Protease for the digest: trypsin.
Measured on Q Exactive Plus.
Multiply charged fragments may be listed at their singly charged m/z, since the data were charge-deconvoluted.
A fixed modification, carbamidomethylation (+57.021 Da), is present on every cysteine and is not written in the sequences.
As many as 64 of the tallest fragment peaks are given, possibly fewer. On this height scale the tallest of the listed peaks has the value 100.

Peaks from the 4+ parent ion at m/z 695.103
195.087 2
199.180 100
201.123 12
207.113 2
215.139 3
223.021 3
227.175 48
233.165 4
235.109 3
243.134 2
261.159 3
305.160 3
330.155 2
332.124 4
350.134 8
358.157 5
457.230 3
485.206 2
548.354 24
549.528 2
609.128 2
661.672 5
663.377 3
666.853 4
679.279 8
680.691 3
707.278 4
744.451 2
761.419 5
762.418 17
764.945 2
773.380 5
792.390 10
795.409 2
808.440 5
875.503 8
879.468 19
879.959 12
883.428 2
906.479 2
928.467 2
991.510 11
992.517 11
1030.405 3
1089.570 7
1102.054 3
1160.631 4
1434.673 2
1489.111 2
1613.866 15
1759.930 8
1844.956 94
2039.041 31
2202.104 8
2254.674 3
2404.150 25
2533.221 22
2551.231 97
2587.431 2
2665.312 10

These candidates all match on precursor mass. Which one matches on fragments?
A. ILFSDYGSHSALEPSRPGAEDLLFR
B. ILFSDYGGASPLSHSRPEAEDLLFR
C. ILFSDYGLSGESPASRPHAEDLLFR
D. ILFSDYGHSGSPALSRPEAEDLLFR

Result: D, ILFSDYGHSGSPALSRPEAEDLLFR.

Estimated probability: 0.99
Peaks accounted for: {"548.354": "y4", "663.377": "y5 +D", "992.517": "y8 +EAE", "1089.570": "y9 +P", "666.853": "y11++ +SR", "1613.866": "y14 +PAL", "879.468": "y16++ +GS", "1844.956": "y17 +S", "991.510": "y18++ +H", "2039.041": "y19 +G", "2202.104": "y20 +Y", "2404.150": "y22 +SD", "2551.231": "y23 +F", "227.175": "b2 +IL", "305.160": "y2-NH3", "2533.221": "y23-H2O", "199.180": "a2", "195.087": "internal GH", "201.123": "internal LS", "207.113": "internal FS-CO", "233.165": "internal LF-CO", "235.109": "internal FS", "261.159": "internal LF", "332.124": "internal FSD-H2O", "350.134": "internal FSD"}